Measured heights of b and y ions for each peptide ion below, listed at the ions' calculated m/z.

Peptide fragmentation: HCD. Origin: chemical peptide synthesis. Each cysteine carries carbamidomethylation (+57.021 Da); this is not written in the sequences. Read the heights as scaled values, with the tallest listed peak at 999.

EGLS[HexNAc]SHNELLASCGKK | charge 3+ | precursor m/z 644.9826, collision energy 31
1343.6736 / 180 "y12+"
1256.6416 / 240 "y11+"
1119.5826 / 709 "y10+"
876.4971 / 619 "y8+"
763.4131 / 939 "y7+"
672.3405 / 549 "y12++"
650.3290 / 999 "y6+"
628.8244 / 639 "y11++"
579.2919 / 659 "y5+"
147.1128 / 539 "y1+"

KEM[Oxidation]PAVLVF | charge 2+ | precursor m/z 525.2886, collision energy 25
884.4910 / 400 "b8+"
785.4226 / 999 "b7+"
672.3385 / 330 "b6+"
645.3970 / 10 "y6+"
573.2701 / 20 "b5+"
442.7491 / 50 "b8++"
405.1802 / 30 "b3+"
393.2149 / 150 "b7++"
378.2387 / 20 "y3+"
336.6729 / 50 "b6++"
287.1387 / 20 "b5++"
265.1547 / 290 "y2+"
166.0863 / 410 "y1+"

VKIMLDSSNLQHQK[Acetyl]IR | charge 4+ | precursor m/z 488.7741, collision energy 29
964.5687 / 50 "y7+"
851.4846 / 300 "y6+"
806.4172 / 120 "y13++"
787.4382 / 70 "b7+"
740.8970 / 200 "y12++"
723.4260 / 659 "y5+"
700.4062 / 130 "b6+"
684.3549 / 829 "y11++"
626.8415 / 999 "y10++"
618.3403 / 450 "y15+++"
586.3671 / 440 "y4+"
583.3254 / 959 "y9++"
539.8094 / 899 "y8++"
482.7880 / 450 "y7++"
472.2952 / 280 "b4+"
458.3085 / 240 "y3+"
426.2459 / 120 "y6++"
362.2166 / 270 "y5++"
350.7068 / 120 "b6++"
341.2547 / 130 "b3+"
322.1944 / 30 "y7+++"
288.2030 / 70 "y2+"
228.1707 / 190 "b2+"
175.1190 / 240 "y1+"

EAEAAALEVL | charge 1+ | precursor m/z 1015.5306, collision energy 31
785.3676 / 400 "b8+"
656.3250 / 410 "b7+"
543.2409 / 999 "b6+"
472.2038 / 699 "b5+"
401.1667 / 300 "b4+"
330.1296 / 250 "b3+"
201.0870 / 250 "b2+"

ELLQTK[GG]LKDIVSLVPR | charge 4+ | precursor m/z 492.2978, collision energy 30
898.5356 / 30 "y8+"
741.9299 / 60 "b12++"
698.4139 / 30 "b11++"
670.4246 / 30 "y6+"
648.8797 / 40 "b10++"
592.3377 / 50 "b9++"
571.3562 / 999 "y5+"
534.8242 / 30 "b8++"
513.8190 / 40 "y9++"
484.3242 / 260 "y4+"
371.2401 / 490 "y3+"
356.2180 / 60 "b3+"
286.1818 / 30 "y5++"
272.1717 / 789 "y2+"
243.1339 / 170 "b2+"
242.6657 / 20 "y4++"
186.1237 / 20 "y3++"
175.1190 / 160 "y1+"
136.5895 / 20 "y2++"

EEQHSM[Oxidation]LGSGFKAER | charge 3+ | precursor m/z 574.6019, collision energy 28
964.5211 / 91 "y9+"
851.4370 / 333 "y8+"
794.4155 / 272 "y7+"
774.3434 / 91 "b14++"
758.2774 / 91 "b6+"
732.3566 / 212 "y13++"
707.3835 / 272 "y6+"
668.3273 / 999 "y12++"
650.3621 / 151 "y5+"
611.2420 / 61 "b5+"
599.7979 / 757 "y11++"
556.2819 / 182 "y10++"
524.2100 / 121 "b4+"
503.2936 / 303 "y4+"
482.7642 / 182 "y9++"
426.2221 / 212 "y8++"
397.7114 / 182 "y7++"
387.1510 / 91 "b3+"
379.6423 / 30 "b6++"
375.1987 / 303 "y3+"
354.1954 / 212 "y6++"
325.6847 / 91 "y5++"
259.0925 / 121 "b2+"
252.1505 / 91 "y4++"
175.1190 / 212 "y1+"

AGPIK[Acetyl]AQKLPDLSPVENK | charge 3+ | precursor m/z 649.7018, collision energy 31
1239.6943 / 30 "y11+"
1161.6626 / 10 "b11+"
1111.5994 / 100 "y10+"
998.5153 / 999 "y9+"
949.5829 / 170 "b9+"
938.5306 / 20 "y17++"
910.0198 / 60 "y16++"
901.4625 / 180 "y8+"
861.4935 / 90 "y15++"
836.4988 / 110 "b8+"
804.9514 / 370 "y14++"
786.4356 / 200 "y7+"
719.8986 / 120 "y13++"
708.4039 / 200 "b7+"
684.3801 / 30 "y12++"
681.3930 / 10 "b13++"
673.3515 / 250 "y6+"
620.3508 / 70 "y11++"
586.3195 / 440 "y5+"
581.3350 / 40 "b11++"
580.3453 / 170 "b6+"
556.3033 / 40 "y10++"
509.3082 / 190 "b5+"
499.7613 / 400 "y9++"
475.2951 / 40 "b9++"
418.7531 / 40 "b8++"
390.1983 / 70 "y3+"
339.2027 / 90 "b4+"
293.6634 / 40 "y5++"
261.1557 / 170 "y2+"
226.1186 / 150 "b3+"
147.1128 / 40 "y1+"
129.0659 / 30 "b2+"

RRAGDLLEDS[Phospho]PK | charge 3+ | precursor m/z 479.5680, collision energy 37
513.7700 / 380 "b9++"
456.2565 / 599 "b8++"
391.7352 / 290 "b7++"
335.1932 / 190 "b6++"
278.6512 / 999 "b5++"
244.1656 / 500 "y2+"
147.1128 / 330 "y1+"

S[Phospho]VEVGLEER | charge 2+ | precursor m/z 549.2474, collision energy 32
930.4891 / 40 "y8+"
831.4207 / 460 "y7+"
702.3781 / 789 "y6+"
603.3097 / 999 "y5+"
546.2882 / 120 "y4+"
433.2041 / 140 "y3+"
396.1166 / 110 "b3+"
351.6927 / 20 "y6++"
304.1616 / 140 "y2+"
302.1585 / 10 "y5++"
267.0740 / 70 "b2+"
175.1190 / 130 "y1+"